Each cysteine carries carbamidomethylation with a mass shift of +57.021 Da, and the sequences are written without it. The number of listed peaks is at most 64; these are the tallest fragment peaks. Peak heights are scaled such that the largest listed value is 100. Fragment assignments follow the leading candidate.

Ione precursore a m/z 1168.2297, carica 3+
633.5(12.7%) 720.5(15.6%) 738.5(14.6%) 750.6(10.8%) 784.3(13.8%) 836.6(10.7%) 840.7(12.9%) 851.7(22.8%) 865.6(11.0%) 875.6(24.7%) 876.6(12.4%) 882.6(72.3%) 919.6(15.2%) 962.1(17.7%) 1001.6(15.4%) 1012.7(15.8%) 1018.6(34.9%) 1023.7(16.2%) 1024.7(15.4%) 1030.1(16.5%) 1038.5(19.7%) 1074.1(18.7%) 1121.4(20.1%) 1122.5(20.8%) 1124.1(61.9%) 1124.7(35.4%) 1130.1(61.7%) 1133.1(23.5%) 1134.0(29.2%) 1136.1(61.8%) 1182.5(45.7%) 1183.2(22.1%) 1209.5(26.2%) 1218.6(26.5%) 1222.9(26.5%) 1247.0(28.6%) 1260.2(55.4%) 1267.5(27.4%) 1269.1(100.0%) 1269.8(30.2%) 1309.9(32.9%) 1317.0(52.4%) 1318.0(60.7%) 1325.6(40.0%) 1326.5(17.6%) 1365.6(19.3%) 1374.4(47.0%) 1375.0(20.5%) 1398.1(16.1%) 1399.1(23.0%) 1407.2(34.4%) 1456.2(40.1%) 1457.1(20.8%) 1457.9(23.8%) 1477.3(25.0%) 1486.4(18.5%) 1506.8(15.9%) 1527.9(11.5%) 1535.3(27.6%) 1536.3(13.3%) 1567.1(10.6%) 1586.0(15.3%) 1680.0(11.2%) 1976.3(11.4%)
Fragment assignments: 875.6 y(8); 1012.7 y(9); 1309.9 y(12); 1680.0 y(15); 840.7 y(15)^2+; 962.1 y(17)^2+; 1182.5 y(21)^2+; 1267.5 y(23)^2+; 1318.0 y(24)^2+; 1374.4 y(25)^2+; 1456.2 y(26)^2+; 1457.9 b(27)^2+; 1122.5 b(11)-H2O or y(20)-H2O^2+; 876.6 y(8) isotope
Sequence: GEFTGTYITAVTATS(+79.97)NEIKESPLHGTQNTINK
Confidence in the match: low
Also possible: GEFTGTYITAVT(+79.97)ATSNEIKESPLHGTQNTINK - very low; GEFTGTYITAVTAT(+79.97)SNEIKESPLHGTQNTINK - very low
Protein: Avidin (AVD, P02701)

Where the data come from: Sample organism: Homo sapiens. Protein digestion was performed with trypsin. Acquisition instrument: LTQ Orbitrap Velos. Fragment tolerance: 0.5 m/z.